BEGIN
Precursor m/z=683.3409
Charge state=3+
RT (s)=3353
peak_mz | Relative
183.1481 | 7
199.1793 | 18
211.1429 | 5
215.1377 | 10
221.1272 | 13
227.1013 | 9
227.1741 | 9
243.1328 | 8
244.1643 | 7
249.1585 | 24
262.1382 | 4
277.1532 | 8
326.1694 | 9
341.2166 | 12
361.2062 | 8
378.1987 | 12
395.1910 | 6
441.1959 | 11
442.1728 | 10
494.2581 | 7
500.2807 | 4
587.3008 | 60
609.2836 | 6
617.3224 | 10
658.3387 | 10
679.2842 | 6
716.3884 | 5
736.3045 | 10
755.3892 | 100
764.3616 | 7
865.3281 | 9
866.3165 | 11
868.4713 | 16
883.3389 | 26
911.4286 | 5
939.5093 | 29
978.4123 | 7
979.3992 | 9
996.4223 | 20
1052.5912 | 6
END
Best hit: TFNC[Carbamidomethyl]GVGM[Oxidation]IIALPAPEVDK [firm, 99%]
Mods: carbamidomethylation on C4 and oxidation on M8 | Theoretical neutral mass: 2047.0118 Da | Bonds covered: 11 of 18 | Measured neutral mass: 2047.001 Da
Interpreted peaks: int LP-CO at 183.1481; int II-CO at 199.1793; int LP at 211.1429; a2 at 221.1272; int PE at 227.1013; int II at 227.1741; y2 at 262.1382; int PEV at 326.1694; y3 at 361.2062; y7^2 at 378.1987; int PAPE at 395.1910; int PEVD at 441.1959; int PAPEV at 494.2581; y5 at 587.3008; int PAPEVD at 609.2836; y6 at 658.3387; b6 at 679.2842; b7 at 736.3045; y7 at 755.3892; b8-H2O at 865.3281; b8-NH3 at 866.3165; y8 at 868.4713; b8 at 883.3389; y9 at 939.5093; b9-H2O at 978.4123; b9-NH3 at 979.3992; b9 at 996.4223; y10 at 1052.5912

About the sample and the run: Digest: trypsin. Measured on Orbitrap Fusion Lumos (HCD).